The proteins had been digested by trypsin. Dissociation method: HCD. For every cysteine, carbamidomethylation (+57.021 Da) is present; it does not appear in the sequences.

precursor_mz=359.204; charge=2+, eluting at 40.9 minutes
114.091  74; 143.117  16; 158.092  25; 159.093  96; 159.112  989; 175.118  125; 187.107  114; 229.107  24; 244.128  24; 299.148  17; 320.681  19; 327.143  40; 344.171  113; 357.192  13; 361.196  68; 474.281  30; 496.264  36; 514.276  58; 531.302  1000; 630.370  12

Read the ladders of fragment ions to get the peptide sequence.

The precursor at m/z 359.204 with charge 2+ has a neutral mass of 716.393 Da.

Here is the y series, read from the C-terminus and starting from water plus a proton (19.018):
y1 175.118: +156.100 = R
y2 361.196: +186.078 = W
y3 474.281: +113.085 = L/I
y4 531.302: +57.021 = G
y5 630.370: +99.068 = V
Taking the last y ion from MH+ leaves 87.03 = S

We read the b series from the N-terminus, starting from a proton (1.007):
b2 187.107: +186.100 = a gap that may be S + V (this step gives no order)
b3 244.128: +57.021 = G
Between the last b ion and the whole peptide (MH+ - H2O): 455.26 = residues not identified by this step

The match is SVGLWR (calculated mass 716.397 Da). Caveat: nothing in these steps tells L from I.

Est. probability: 99%
Annotated peaks: 158.092 y1-NH3 | 159.093 imm(W) | 159.112 a2 | 175.118 y1 | 187.107 b2 | 244.128 b3 | 344.171 y2-NH3 | 357.192 int GLW | 361.196 y2 | 474.281 y3 | 514.276 y4-NH3 | 531.302 y4 | 630.370 y5